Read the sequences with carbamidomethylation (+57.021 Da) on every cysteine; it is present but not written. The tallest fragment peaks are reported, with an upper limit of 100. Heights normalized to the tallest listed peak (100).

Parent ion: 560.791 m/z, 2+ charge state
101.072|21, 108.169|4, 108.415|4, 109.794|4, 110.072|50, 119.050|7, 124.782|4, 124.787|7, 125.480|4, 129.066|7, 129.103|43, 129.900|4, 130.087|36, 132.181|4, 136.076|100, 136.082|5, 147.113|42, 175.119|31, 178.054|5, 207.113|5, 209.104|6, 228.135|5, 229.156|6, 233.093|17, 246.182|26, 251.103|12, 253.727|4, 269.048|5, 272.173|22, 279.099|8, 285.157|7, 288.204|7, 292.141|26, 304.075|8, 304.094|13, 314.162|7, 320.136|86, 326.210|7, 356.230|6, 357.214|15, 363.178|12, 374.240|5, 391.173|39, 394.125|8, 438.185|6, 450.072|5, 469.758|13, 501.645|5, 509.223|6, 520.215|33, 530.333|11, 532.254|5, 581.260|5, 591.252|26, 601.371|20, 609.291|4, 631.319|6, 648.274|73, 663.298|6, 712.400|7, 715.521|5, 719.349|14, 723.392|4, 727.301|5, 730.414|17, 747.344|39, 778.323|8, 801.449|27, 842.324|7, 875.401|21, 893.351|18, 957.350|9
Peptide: EAHAQ(-17.03)AGVQVK, fair
Ions assigned: 101.072 [imm(Q)], 110.072 [imm(H)], 129.066 [int. AG], 129.103 [y1-H2O+], 130.087 [y1-NH3+], 147.113 [y1+], 209.104 [int. AH], 228.135 [int. VQ], 229.156 [y2-NH3+], 246.182 [y2+], 285.157 [int. GVQ], 320.136 [b3-H2O+], 356.230 [y3-H2O+], 357.214 [y3-NH3+], 374.240 [y3+], 391.173 [b4-H2O+], 520.215 [b5+], 530.333 [y5+], 591.252 [b6+], 601.371 [y6+], 648.274 [b7+], 712.400 [y7+], 719.349 [a8+], 747.344 [b8+], 875.401 [b9+]

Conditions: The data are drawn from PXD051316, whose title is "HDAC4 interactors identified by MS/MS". The material is from Homo sapiens. Sample conditions: strain: SK-LMS-1; material: cell lysate; genotype: HDAC4-GFP expression; treatment: HDAC4-GFP pull-down (GFP-Trap beads); extract: immunoprecipitate, in-gel trypsin digest; method: nano LC-MS/MS, Top20 data-dependent acquisition. Proteins were cut into peptides with trypsin. Fragmentation | HCD.